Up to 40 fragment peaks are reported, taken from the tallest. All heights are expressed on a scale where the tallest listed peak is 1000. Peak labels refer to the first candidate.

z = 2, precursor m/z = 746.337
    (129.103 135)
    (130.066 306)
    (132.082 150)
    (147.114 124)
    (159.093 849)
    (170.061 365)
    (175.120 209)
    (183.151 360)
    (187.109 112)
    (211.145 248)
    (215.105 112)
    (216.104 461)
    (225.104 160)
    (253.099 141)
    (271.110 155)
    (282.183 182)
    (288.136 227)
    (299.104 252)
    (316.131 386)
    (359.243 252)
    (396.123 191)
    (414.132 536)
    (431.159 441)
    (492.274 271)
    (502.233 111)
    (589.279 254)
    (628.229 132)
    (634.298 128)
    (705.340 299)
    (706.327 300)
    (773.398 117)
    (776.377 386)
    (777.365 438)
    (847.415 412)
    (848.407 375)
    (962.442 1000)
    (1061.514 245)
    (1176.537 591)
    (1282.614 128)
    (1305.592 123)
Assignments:
- y1 +R, 175.120
- y3 +LA, 359.243
- y5 +C(cam)D, 634.298
- y6 +A, 705.340
- y7 +A, 776.377
- y8 +A, 847.415
- y9 +N(deam), 962.442
- y10 +V, 1061.514
- y11 +D, 1176.537
- y12 +E, 1305.592
- b2 +WE, 316.131
- b3 +D, 431.159
- b5-17, 628.229
- a2, 288.136
- internal DV-28, 187.109
- internal DV, 215.105
- imm(W), 159.093
Peptide matches:
#1 WEDVN(deam)AAAC(cam)DLAR: 99%
Modified residues: deamidation on N5 and carbamidomethylation on C9 | Bonds covered: 10 of 12 | From protein: S-methylmethionine--homocysteine S-methyltransferase BHMT2 (BHMT2, Q9H2M3) | Position in protein: 87-99 | Taxon: Homo sapiens | Neutral mass: 1490.659 Da

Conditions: The sample was prepared from Homo sapiens. Proteomic profiling of purified human hepatocytes and the HepG2 hepatoma cell line. Runs appear to include lysate (L) and trypsin-digest (T) preparations across several sample batches. Sample conditions: method: Q Exactive, LC-MS/MS. Proteolysis: trypsin. Fragmentation: HCD.